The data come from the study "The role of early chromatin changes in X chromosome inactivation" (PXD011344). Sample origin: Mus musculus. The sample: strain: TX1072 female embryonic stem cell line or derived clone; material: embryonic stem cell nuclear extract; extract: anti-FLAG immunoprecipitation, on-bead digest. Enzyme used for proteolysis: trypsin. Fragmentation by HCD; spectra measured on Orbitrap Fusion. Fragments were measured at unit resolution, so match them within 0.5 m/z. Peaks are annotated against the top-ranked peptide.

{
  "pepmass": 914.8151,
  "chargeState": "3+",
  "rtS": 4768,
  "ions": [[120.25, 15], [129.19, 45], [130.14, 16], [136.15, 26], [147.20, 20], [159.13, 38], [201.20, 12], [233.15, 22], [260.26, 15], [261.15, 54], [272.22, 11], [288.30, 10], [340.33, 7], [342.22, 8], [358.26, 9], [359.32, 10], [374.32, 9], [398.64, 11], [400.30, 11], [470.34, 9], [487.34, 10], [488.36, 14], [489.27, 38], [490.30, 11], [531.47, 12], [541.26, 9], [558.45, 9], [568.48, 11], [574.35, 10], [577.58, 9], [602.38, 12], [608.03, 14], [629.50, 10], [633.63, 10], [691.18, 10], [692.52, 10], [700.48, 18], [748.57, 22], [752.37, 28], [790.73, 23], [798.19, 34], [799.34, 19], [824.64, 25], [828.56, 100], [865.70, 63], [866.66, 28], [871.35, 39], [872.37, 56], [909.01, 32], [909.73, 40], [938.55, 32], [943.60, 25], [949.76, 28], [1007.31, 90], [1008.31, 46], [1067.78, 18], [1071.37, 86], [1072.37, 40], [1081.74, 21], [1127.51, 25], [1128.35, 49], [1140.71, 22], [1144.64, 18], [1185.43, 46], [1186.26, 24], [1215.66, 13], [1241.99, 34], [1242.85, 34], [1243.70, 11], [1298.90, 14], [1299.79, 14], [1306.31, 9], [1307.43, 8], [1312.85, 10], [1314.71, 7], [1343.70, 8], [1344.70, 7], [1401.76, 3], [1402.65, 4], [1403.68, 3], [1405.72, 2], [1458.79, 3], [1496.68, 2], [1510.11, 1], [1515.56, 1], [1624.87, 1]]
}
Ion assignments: 147.20: y1; 260.26: y2; 359.32: y3; 488.36: y4; 608.03: y11^2; 1343.70: y12; 949.76: y17^2; 633.63: y17^3; 1007.31: y18^2; 1071.37: y19^2; 1185.43: y21^2; 790.73: y21^3; 1306.31: y23^2; 871.35: y23^3; 261.15: b2; 374.32: b3; 489.27: b4; 602.38: b5; 700.48: b12^2; 1128.35: b20^2; 1298.90: b23^2; 129.19: y1-H2O; 342.22: y3-NH3; 470.34: y4-H2O; 1140.71: b10-H2O; 233.15: a2; 574.35: a5; 1241.99: y22^2 or b22^2; 909.01: precursor-H2O^3; 490.30: b4 M+1; 1344.70: y12 M+1
Possible identities:
* MEIDLKDLEAQIEAANKARDEVIK - 0.99
Theoretical neutral mass: 2741.4269 Da; Share of listed intensity explained: 44%; Bonds covered: 13 of 23; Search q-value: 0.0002; Protein's organism: Mus musculus; Precursor neutral mass: 2741.423 Da; Residues the ladder does not order: L8-I12, A14-D20